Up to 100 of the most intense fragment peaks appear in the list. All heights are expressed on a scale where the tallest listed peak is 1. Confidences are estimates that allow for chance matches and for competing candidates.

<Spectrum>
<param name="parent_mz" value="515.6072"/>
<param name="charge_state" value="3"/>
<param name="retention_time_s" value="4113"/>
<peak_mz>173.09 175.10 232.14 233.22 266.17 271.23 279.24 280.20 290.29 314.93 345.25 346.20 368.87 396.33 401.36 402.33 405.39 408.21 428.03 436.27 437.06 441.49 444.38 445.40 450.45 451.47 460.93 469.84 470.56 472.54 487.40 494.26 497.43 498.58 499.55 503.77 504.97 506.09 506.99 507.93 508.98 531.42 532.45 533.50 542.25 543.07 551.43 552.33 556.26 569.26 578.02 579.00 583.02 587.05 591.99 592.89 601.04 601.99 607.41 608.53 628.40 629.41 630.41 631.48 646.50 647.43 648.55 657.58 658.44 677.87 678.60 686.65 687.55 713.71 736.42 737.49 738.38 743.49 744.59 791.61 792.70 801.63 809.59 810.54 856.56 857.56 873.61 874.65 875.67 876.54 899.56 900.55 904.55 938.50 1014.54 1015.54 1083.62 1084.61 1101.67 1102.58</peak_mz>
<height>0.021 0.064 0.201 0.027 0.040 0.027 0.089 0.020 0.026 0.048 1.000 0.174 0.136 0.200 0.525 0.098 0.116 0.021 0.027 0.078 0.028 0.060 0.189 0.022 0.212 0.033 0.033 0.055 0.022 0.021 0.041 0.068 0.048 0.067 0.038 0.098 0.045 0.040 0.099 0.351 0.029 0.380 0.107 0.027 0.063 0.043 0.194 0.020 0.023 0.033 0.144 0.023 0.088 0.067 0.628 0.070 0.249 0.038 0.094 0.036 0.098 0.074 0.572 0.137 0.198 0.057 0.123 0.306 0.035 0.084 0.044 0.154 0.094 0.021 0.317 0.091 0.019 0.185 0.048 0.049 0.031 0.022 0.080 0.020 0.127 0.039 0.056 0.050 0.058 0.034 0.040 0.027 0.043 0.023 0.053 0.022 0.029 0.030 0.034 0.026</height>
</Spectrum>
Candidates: {"TAAHLLEYDSVLGR": "firm, 99%"}
Chemical formula: C68H109N19O22; Mass error: +0.2 ppm; Explained intensity: 56%; Observed mass: 1543.800 Da; Order taken from the database: T1-H4
Annotated peaks:
- 345.25: y3
- 591.99: b11-H2O++
- 531.42: y5
- 507.93: b9++
- 736.42: b7
- 657.58: b12++
- 601.04: b11++
- 450.45: b8++
- 232.14: y2
- 396.33: y7-H2O++
- 646.50: y6
- 551.43: b10++
- 444.38: y4
- 368.87: b7++
- 648.55: b12-H2O++
- 405.39: y7++
- 532.45: y5 13C
- 628.40: y6-H2O
- 607.41: b6
- 737.49: b7 13C
- 583.02: y10++
- 494.26: b5
- 175.10: y1
- 647.43: y6 13C
- 469.84: y8++
- 1014.54: b9
- 899.56: b8
- 608.53: b6 13C
- 1101.67: b10
- 900.55: b8 13C
- 1102.58: b10 13C
- 938.50: y8
- 445.40: y4 13C
- 1015.54: b9 13C

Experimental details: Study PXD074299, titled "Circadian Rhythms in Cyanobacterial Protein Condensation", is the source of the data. organism=Synechococcus elongatus PCC 7942 = FACHB-805. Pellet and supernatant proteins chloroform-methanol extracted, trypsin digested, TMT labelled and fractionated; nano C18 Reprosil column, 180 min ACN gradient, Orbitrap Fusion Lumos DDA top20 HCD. Conditions of this sample: strain: PCC 7942; time: dawn; extract: soluble supernatant fraction. Enzyme: trypsin. Peptides were fragmented with CID and the spectra were recorded on Orbitrap Fusion Lumos. Fragment m/z values are accurate only to about 0.5.